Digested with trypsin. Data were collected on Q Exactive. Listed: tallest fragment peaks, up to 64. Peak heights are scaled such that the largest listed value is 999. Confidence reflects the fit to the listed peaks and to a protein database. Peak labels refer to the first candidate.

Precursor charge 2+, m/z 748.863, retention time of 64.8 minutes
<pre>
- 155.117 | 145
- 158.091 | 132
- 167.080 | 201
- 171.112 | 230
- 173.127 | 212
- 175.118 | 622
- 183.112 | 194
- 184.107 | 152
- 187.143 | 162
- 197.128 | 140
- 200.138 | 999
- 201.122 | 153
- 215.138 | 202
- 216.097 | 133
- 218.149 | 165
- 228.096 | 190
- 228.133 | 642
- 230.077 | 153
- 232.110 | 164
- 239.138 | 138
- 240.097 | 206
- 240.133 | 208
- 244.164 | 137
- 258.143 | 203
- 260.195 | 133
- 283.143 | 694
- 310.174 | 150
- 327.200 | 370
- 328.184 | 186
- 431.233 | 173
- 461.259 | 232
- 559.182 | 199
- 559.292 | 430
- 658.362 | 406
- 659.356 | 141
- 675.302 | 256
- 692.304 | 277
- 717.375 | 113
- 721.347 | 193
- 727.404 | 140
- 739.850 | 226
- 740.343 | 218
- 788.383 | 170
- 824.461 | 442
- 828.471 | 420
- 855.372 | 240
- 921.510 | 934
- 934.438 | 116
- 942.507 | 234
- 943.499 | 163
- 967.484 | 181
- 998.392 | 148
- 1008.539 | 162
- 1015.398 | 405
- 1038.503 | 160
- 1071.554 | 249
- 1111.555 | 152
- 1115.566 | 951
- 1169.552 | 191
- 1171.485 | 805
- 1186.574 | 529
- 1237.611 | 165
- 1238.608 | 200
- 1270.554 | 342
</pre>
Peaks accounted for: 158.091 = y1-NH3, 175.118 = y1, 283.143 = a2, 431.233 = y3, 559.292 = y4, 658.362 = y5, 739.850 = prec-H2O++, 740.343 = prec-NH3++, 828.471 = y7, 942.507 = y8, 1071.554 = y9, 1169.552 = y10-NH3, 1186.574 = y10
Hits: {"YFDENGLVQQQR": 0.99}
Formula: C65H97N19O22 | Monoisotopic mass: 1495.7056 Da | Bonds covered: 8 of 11 | Order taken from the database: Y1-F2, G6-L7
Probable second peptide in the scan: NLVGVC(+57.02)YTEDEAK (2+), giving 218.149 = y2, 228.133 = b2, 327.200 = b3, 692.304 = y6, 855.372 = y7, 1015.398 = y8, 1171.485 = y10, 1270.554 = y11